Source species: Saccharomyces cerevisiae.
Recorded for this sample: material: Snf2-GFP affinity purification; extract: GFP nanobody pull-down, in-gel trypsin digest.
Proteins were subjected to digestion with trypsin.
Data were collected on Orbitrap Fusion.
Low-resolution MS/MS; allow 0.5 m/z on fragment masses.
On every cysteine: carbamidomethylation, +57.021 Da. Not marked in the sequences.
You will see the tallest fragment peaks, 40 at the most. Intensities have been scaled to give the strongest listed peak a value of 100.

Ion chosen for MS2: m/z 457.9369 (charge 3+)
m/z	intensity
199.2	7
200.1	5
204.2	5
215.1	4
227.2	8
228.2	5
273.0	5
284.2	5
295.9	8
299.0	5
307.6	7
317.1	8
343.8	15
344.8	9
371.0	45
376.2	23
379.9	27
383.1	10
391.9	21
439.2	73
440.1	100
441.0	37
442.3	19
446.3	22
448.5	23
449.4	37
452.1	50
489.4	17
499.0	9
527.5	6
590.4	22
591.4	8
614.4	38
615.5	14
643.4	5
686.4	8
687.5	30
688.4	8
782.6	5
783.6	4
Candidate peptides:
1) SVAIENSGIRVVK (prob. 85%)
Formula: C59H106N18O19 | Theoretical neutral mass: 1370.7882 Da | Mass error: +0.5 ppm | Share of listed intensity explained: 17% | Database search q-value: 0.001 | Protein: MutS protein homolog 4 (MSH4, P40965) | Protein positions: 785-797 | Protein's organism: Saccharomyces cerevisiae | Neutral mass: 1370.789 Da
Annotated peaks:
precursor-H2O(3+) 452.1
y5 614.4
y7(2+) or b8(2+) 379.9
y5 iso1 615.5